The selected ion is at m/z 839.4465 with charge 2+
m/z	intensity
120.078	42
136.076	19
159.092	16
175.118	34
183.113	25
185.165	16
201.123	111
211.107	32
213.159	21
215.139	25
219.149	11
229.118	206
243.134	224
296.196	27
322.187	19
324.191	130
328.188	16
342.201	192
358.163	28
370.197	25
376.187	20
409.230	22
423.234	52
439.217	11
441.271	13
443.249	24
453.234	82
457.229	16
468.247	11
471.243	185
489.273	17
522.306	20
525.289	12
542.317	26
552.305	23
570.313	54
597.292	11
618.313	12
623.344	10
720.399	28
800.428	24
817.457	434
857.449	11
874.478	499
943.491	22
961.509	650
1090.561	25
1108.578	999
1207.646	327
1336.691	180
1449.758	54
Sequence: EVLEVFSGPPTVTFR, 99%
Mods: none
Calculated monoisotopic mass: 1676.8774 Da
Mass error: +0.6 ppm
Matched intensity: 95%
Cleavages seen: 13 of 14
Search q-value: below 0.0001
Protein match: Pathogen-related protein (SMACR_04517, A0A8S8ZL41)
Location: 158-172
Precursor neutral mass: 1676.878 Da
Order not shown by the fragments: E1-V2
Assignments:
175.118: y1
185.165: internal VL-CO
201.123: a2
211.107: b2-H2O
213.159: internal VL
215.139: internal LE-CO
229.118: b2
243.134: internal LE
322.187: y2
324.191: b3-H2O
342.201: b3
376.187: internal EVF
409.230: y7 2+
423.234: y3
441.271: internal VLEV
443.249: a4
453.234: b4-H2O
471.243: b4
489.273: internal LEVF
522.306: y4
542.317: a5
552.305: b5-H2O
570.313: b5
623.344: y5
720.399: y6
800.428: y7-NH3
817.457: y7
857.449: y8-NH3
874.478: y8
943.491: y9-H2O
961.509: y9
1090.561: y10-H2O
1108.578: y10
1207.646: y11
1336.691: y12
1449.758: y13

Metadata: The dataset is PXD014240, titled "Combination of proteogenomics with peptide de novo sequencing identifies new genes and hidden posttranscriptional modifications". Organism: Sordaria macrospora. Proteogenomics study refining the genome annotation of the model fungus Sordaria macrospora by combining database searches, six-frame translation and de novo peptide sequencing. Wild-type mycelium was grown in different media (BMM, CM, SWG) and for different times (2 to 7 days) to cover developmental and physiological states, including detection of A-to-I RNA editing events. Sample conditions: strain: R19027 (wild type); genotype: wild type; genome: PRJNA391581; material: mycelium; time: 7 days; medium: BMM liquid medium; method: trypsin digestion, pH 8. The peptides result from digestion with trypsin.